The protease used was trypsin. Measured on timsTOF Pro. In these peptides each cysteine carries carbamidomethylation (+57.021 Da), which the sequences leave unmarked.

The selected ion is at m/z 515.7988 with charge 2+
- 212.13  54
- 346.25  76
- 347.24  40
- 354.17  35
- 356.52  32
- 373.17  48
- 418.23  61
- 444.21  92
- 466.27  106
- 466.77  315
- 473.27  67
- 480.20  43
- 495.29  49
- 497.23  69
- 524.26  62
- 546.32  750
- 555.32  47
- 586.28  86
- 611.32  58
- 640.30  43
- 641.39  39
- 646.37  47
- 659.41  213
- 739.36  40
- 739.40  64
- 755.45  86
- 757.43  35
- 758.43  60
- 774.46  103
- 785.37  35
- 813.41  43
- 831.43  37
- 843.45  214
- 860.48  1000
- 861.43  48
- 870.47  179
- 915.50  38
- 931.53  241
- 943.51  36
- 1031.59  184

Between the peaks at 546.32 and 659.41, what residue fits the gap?
The difference is 113.09, which corresponds to leucine or isoleucine (L/I), residue mass 113.08.

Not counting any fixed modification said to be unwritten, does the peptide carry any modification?
No, there is none to report.

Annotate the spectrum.
346.25 y3 | 546.32 y5 | 659.41 y6 | 860.48 y8 | 931.53 y9 | 466.27 y9^2+ | 641.39 y6-H2O | 755.45 y7-H2O | 843.45 y8-NH3 | 739.36 b8-NH3

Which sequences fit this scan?
1) VASNLEAAKK, probability 99%

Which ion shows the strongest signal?
The peak at m/z 860.48 is the ion y8, which here means the last 8 residues (SNLEAAKK), charge 1+.